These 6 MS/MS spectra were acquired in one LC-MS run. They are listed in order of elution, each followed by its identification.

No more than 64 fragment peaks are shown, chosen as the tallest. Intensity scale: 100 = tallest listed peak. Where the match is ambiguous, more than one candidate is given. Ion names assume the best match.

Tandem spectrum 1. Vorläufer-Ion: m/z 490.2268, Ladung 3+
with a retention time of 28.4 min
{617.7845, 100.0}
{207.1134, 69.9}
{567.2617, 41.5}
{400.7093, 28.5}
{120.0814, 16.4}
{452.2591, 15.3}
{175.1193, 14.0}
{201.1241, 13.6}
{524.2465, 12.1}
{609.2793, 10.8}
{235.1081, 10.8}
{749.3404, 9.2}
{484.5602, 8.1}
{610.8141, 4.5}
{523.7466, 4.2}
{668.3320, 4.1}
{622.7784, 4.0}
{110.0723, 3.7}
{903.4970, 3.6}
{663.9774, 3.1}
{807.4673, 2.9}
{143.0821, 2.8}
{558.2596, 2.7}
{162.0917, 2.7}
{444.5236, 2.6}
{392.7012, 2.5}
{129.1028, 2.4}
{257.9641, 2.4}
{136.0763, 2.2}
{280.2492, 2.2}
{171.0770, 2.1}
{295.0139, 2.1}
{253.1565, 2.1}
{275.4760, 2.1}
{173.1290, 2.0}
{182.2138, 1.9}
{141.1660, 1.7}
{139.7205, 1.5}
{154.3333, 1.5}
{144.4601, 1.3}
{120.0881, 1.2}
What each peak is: 110.0723 -> imm(H), 120.0814 -> imm(F), 175.1193 -> y1, 207.1134 -> a2, 235.1081 -> b2, 400.7093 -> y7++, 523.7466 -> y9++, 558.2596 -> y10-H2O++, 567.2617 -> y10++, 617.7845 -> y11++
Matches:
1. SFTSMDSRSASHR (highly likely)
Modified residues: none
Order not fixed by the main ion series: S1-F2, M5-D6, S7-H12

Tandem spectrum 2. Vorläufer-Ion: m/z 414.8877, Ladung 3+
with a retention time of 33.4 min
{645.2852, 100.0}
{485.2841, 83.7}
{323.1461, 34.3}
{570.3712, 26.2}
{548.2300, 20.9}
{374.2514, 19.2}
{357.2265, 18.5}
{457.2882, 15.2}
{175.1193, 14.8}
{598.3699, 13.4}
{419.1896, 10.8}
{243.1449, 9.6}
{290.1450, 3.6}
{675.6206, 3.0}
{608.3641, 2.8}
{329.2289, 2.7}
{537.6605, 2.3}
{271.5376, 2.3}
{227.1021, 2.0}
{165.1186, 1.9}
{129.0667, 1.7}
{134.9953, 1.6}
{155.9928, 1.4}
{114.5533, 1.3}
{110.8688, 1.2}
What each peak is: 175.1193 -> y1, 227.1021 -> internal PE, 243.1449 -> b4++, 290.1450 -> y2, 323.1461 -> y5++, 329.2289 -> a3, 357.2265 -> b3, 419.1896 -> y3, 457.2882 -> a4, 485.2841 -> b4, 548.2300 -> y4, 570.3712 -> a5, 598.3699 -> b5, 645.2852 -> y5
Matches:
1. RSIQIPEEDR (almost certain)
Modified residues: none
Order not fixed by the main ion series: R1-I3

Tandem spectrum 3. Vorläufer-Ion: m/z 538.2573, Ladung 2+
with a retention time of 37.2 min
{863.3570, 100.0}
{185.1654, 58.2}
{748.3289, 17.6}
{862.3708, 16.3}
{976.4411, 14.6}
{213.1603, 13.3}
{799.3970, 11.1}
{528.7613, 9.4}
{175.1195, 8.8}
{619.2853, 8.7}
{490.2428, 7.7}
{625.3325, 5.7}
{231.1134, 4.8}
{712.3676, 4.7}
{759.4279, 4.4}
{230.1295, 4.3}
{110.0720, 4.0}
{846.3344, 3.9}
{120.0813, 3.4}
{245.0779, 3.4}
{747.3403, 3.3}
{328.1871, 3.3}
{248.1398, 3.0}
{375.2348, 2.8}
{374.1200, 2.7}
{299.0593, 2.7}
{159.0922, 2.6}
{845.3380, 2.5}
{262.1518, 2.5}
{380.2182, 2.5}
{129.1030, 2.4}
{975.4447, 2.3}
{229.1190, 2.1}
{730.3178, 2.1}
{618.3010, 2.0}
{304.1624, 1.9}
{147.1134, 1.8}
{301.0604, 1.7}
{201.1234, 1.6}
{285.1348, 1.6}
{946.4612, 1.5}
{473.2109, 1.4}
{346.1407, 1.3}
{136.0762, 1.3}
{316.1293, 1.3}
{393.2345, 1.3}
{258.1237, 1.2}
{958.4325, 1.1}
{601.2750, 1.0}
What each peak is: 159.0922 -> imm(W), 175.1195 -> y1, 185.1654 -> a2, 201.1234 -> internal ID-CO, 213.1603 -> b2, 229.1190 -> internal ID, 245.0779 -> internal DE, 304.1624 -> y2, 316.1293 -> internal EW, 328.1871 -> b3, 374.1200 -> internal DEE, 473.2109 -> y3-NH3, 490.2428 -> y3, 601.2750 -> y4-H2O, 619.2853 -> y4, 730.3178 -> y5-H2O, 748.3289 -> y5, 845.3380 -> y6-H2O, 846.3344 -> y6-NH3, 863.3570 -> y6, 958.4325 -> y7-H2O, 976.4411 -> y7
Matches:
1. VIDEEWQ[+0.9840]R (almost certain)
Modified residues: deamidation on Q7
Order not fixed by the main ion series: none

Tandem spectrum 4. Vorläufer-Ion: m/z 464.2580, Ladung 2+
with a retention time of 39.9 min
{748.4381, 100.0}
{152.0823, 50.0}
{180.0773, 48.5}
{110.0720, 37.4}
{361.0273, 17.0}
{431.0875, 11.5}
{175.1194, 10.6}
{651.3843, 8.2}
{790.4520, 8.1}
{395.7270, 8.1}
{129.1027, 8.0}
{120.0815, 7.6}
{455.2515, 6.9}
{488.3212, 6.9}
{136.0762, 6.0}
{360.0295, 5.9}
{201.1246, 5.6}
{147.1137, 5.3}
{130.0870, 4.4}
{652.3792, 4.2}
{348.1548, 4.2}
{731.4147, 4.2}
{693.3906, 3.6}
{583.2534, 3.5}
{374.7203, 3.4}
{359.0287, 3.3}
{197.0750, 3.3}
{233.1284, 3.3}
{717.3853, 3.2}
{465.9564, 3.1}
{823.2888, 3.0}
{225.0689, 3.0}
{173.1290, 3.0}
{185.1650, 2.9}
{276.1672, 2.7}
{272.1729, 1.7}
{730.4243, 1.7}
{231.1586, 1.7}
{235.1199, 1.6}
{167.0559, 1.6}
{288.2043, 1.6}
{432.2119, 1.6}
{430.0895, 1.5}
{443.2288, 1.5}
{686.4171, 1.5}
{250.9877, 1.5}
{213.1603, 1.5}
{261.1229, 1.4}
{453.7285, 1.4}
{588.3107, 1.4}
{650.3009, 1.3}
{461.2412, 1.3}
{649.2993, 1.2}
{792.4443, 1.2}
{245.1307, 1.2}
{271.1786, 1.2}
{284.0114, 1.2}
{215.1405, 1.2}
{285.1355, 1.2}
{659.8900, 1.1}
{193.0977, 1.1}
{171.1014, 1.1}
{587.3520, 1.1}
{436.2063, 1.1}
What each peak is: 110.0720 -> imm(H), 136.0762 -> imm(Y), 152.0823 -> a1, 173.1290 -> internal SI-CO, 175.1194 -> y1, 180.0773 -> b1, 201.1246 -> internal SI, 233.1284 -> internal PY-CO, 261.1229 -> internal PY, 271.1786 -> y2-NH3, 288.2043 -> y2, 348.1548 -> internal PYS, 374.7203 -> y6++, 455.2515 -> precursor-H2O++, 461.2412 -> internal PYSI, 488.3212 -> y4, 651.3843 -> y5, 730.4243 -> y6-H2O, 731.4147 -> y6-NH3, 748.4381 -> y6
Matches:
1. [+42.0106]-HPYSIIR (highly likely)
Modified residues: acetylation on the N-terminus
Order not fixed by the main ion series: S4-I5

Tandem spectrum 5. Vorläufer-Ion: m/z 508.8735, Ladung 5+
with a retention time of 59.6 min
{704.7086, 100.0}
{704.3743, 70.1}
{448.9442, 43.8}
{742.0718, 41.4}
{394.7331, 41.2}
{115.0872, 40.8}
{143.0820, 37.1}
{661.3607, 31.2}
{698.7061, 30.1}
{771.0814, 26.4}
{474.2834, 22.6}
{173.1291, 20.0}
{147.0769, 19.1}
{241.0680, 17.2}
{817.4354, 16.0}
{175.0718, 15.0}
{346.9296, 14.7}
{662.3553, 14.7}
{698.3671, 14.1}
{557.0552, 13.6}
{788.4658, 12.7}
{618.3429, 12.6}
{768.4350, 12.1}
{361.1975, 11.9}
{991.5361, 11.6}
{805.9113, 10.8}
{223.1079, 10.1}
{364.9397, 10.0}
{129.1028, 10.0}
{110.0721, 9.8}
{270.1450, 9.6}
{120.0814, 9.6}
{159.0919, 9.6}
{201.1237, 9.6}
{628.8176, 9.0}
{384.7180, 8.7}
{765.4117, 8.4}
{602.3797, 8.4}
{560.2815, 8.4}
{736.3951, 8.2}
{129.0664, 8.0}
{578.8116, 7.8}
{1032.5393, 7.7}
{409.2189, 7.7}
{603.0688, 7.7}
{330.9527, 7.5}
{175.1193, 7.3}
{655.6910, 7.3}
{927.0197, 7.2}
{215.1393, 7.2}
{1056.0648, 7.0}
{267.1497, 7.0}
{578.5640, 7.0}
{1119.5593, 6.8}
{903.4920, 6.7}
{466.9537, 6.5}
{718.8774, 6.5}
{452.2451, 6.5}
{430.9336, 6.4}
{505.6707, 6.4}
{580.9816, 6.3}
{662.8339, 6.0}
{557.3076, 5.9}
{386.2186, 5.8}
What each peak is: 110.0721 -> imm(H), 115.0872 -> a2, 143.0820 -> b2, 147.0769 -> internal SS-CO, 159.0919 -> imm(W), 173.1291 -> internal SL-CO, 175.0718 -> internal SS, 175.1193 -> y1, 201.1237 -> internal SL, 215.1393 -> internal IT, 361.1975 -> y2, 386.2186 -> y5-NH3++, 394.7331 -> y5++, 452.2451 -> y6++, 474.2834 -> y3, 560.2815 -> y8++, 602.3797 -> y4, 618.3429 -> y14+++, 628.8176 -> y9++, 661.3607 -> y15+++, 704.3743 -> y16+++, 704.7086 -> y16+++ isotope, 742.0718 -> y17+++, 771.0814 -> y18+++, 788.4658 -> y5, 903.4920 -> y6, 927.0197 -> y14++, 991.5361 -> y15++, 1032.5393 -> y7, 1056.0648 -> y16++, 1119.5593 -> y8
Matches:
1. AASSLEELLRITHSEDWKLWR (almost certain)
Modified residues: none
Order not fixed by the main ion series: L8-T12

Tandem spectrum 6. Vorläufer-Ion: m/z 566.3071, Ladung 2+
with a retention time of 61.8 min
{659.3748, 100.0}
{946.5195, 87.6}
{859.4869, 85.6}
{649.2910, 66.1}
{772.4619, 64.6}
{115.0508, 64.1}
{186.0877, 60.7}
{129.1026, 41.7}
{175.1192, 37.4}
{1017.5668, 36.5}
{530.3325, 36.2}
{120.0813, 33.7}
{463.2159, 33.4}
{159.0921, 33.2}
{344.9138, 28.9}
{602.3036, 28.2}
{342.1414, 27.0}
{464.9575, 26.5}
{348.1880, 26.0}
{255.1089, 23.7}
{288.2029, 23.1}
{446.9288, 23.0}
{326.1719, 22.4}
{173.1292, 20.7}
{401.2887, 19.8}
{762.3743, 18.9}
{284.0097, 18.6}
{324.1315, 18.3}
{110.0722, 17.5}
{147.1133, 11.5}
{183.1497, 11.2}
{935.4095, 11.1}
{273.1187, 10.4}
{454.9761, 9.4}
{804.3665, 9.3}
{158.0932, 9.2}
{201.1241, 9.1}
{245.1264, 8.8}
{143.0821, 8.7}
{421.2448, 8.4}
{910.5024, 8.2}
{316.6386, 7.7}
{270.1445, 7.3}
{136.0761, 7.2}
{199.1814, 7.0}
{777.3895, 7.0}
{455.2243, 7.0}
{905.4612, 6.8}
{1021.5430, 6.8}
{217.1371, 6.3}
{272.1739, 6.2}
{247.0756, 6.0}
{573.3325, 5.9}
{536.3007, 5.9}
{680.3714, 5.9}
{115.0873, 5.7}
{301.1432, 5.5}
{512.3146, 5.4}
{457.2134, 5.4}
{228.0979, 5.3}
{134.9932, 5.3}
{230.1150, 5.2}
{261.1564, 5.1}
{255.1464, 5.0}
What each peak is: 115.0508 -> b1, 158.0932 -> a2, 173.1292 -> internal SL-CO, 175.1192 -> y1, 186.0877 -> b2, 201.1241 -> internal SL, 245.1264 -> a3, 255.1089 -> b3-H2O, 273.1187 -> b3, 288.2029 -> y2, 342.1414 -> b4-H2O, 401.2887 -> y3, 421.2448 -> y7-H2O++, 455.2243 -> b5-H2O, 512.3146 -> y4-H2O, 530.3325 -> y4, 659.3748 -> y5, 772.4619 -> y6, 859.4869 -> y7, 946.5195 -> y8, 1017.5668 -> y9
Matches:
1. [+43.0058]-AASSLEELLR (almost certain)
Modified residues: carbamylation on the N-terminus
Order not fixed by the main ion series: none

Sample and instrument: The sample analysed here came from Homo sapiens. The protease here was trypsin. The method of fragmentation was HCD.